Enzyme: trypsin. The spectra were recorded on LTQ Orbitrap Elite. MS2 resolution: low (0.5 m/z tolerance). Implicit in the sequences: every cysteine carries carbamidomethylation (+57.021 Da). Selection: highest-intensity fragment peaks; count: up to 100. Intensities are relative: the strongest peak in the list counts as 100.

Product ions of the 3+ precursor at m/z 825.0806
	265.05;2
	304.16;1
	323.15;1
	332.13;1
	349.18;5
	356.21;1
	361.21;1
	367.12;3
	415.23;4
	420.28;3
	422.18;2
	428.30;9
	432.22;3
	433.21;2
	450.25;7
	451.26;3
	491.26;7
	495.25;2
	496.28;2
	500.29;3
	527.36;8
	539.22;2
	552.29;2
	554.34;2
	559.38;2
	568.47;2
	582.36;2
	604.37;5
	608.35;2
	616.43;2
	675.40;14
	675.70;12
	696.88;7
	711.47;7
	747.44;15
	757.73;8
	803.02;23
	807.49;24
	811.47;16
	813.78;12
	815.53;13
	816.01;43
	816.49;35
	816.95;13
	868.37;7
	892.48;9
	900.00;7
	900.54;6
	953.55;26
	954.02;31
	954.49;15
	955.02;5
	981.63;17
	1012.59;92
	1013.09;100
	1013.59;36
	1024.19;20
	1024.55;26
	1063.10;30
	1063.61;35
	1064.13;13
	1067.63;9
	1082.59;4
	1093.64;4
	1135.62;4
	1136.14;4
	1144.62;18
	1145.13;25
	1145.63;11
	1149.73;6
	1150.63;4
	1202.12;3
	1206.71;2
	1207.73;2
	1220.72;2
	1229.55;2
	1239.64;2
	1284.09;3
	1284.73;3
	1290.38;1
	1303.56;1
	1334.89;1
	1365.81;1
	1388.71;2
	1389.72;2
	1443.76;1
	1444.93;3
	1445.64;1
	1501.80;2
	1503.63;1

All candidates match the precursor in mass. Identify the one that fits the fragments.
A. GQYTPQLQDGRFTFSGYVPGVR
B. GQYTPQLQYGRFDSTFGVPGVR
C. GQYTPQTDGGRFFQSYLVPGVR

A. Count of matched b and y ions: 16 for A, 11 for B and 11 for C.

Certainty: very strong
Marked peaks:
| m/z | ion |
|---|---|
| 349.18 | b3 |
| 428.30 | y4 |
| 432.22 | b4-H2O |
| 450.25 | b4 |
| 527.36 | y5 |
| 675.40 | b6 |
| 675.70 | y18^3 |
| 747.44 | y7 |
| 811.47 | b14-H2O^2 |
| 816.49 | y8-H2O |
| 892.48 | b16^2 |
| 900.00 | y16^2 |
| 981.63 | y9 |
| 1012.59 | y18^2 |
| 1063.10 | y19^2 |
| 1082.59 | y10 |
| 1144.62 | y20^2 |
| 1229.55 | y11 |